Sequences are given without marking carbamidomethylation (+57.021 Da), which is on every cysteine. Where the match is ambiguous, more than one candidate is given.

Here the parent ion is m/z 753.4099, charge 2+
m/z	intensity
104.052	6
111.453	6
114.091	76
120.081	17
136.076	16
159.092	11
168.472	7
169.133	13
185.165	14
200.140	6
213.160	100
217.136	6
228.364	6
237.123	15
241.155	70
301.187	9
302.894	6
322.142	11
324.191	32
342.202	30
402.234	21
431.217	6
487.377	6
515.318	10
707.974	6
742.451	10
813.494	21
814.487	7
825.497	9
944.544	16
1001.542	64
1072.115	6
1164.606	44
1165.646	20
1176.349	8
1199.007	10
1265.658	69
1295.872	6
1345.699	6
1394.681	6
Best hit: [Acetyl]-VVTYGMANLLTGPK
Conf.: confident, 99%
Explained intensity: 73%
Backbone bonds with an ion: 8 of 13
Protein: Synaptic vesicle membrane protein VAT-1 homolog (VAT1, Q99536)
Precursor neutral mass: 1504.805 Da
Residues the ladder does not order: V1-V2, G5-M6, N8-L9, G12-K14
Fragment ions: 213.16 -> a2+, 114.09 -> a1+, 241.16 -> b2+, 1265.66 -> y12+, 1001.54 -> y10+, 1164.61 -> y11+, 324.19 -> b3-H2O+, 342.20 -> b3+, 813.49 -> y8+, 402.23 -> y4+, 136.08 -> Y immonium, 322.14 -> int. TYG, 515.32 -> y5+, 742.45 -> y7+, 301.19 -> y3+, 104.05 -> M immonium

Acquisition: organism=Homo sapiens. Enzymatic digestion was performed using trypsin. The peptide ions were fragmented by HCD.